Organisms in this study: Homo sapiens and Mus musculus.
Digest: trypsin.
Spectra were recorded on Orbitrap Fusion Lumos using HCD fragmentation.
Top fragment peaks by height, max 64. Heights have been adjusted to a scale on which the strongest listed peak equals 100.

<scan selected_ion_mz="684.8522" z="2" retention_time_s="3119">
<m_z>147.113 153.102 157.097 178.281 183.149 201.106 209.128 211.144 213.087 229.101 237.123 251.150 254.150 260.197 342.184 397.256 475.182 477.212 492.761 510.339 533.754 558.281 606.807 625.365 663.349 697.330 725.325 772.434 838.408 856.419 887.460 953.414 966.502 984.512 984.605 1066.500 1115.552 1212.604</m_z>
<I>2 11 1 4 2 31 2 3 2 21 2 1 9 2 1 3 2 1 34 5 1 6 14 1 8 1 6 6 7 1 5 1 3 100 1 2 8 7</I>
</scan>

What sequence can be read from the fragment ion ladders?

The 2+ precursor ion, m/z 684.8522, has neutral mass 1367.690 Da.

y series (read from the C-terminus; start 19.018, water plus a proton):
y1 147.113: +128.095 = K
y2 260.197: +113.084 = L/I
y3 397.256: +137.059 = H
y4 510.339: +113.083 = L/I
y5 625.365: +115.026 = D
y6 772.434: +147.069 = F
y7 887.460: +115.026 = D
y8 984.512: +97.052 = P
y9 1115.552: +131.040 = M
y10 1212.604: +97.052 = P
What is left from the last y ion to MH+: 156.09 = a mass that would fit R, or G + V

Start at 1.007 (a proton) and follow the b series from the N-terminus:
b? 157.097: +156.090 = a mass that would fit R, or G + V
b? 254.150: +97.053 = P

The steps fix [gap 156.090]PMPDFDLHLK, where a mass stands for residues that they leave open. I and L are not distinguished.

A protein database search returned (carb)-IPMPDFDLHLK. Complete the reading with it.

156.090 Da is (carb)-I, whose residues add up to 156.090.
Whole peptide: calculated 1367.691 Da, measured 1367.690.

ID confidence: 0.85
Peaks accounted for: y1 147.113 | b1 157.097 | PM-CO internal 201.106 | PD internal 213.087 | PM internal 229.101 | LH internal 251.150 | b2 254.150 | y2 260.197 | y3 397.256 | PDFD internal 475.182 | y8++ 492.761 | y4 510.339 | y9++ 558.281 | y10++ 606.807 | y5 625.365 | PDFDLH internal 725.325 | y6 772.434 | y7 887.460 | y8-H2O 966.502 | y8 984.512 | y9 1115.552 | y10 1212.604